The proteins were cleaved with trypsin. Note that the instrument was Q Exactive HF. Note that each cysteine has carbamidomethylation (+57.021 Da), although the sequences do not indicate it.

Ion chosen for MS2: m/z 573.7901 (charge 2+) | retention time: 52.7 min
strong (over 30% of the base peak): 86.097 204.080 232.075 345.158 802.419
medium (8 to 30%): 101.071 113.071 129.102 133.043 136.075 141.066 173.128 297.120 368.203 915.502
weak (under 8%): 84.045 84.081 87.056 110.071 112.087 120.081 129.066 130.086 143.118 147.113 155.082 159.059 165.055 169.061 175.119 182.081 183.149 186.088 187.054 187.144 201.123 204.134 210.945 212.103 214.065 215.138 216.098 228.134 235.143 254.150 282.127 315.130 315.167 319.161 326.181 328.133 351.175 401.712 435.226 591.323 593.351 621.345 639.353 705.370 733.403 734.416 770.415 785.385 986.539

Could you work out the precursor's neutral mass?
That works out to 1145.566 Da: (m/z − 1.00728) × 2.

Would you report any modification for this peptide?
No, none to report.

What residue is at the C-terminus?
Tyrosine, written Y.

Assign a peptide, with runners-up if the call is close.
CALPNRPGVY, 99%

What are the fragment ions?
  86.097 immonium L/I
  87.056 immonium N
  112.087 immonium R-NH3
  133.043 a(1)
  136.075 immonium Y
  155.082 int(PG)
  182.081 y(1)
  204.080 a(2)
  212.103 int(PN)
  214.065 b(2)-H2O
  232.075 b(2)
  254.150 int(PGV)
  345.158 b(3)
  368.203 int(PNR)
  401.712 y(7)^2
  435.226 y(4)
  591.323 y(5)
  621.345 int(PNRPGV)
  705.370 y(6)
  785.385 y(7)-NH3
  802.419 y(7)
  915.502 y(8)
  986.539 y(9)

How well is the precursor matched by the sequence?
m/z (calc) = 573.7899; error = +0.4 ppm.

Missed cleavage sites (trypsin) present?
No missed cleavages.

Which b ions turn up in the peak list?
b2 and b3.

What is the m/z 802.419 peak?
At m/z 802.419: y(7), corresponding to the last 7 residues (PNRPGVY), charge 1+.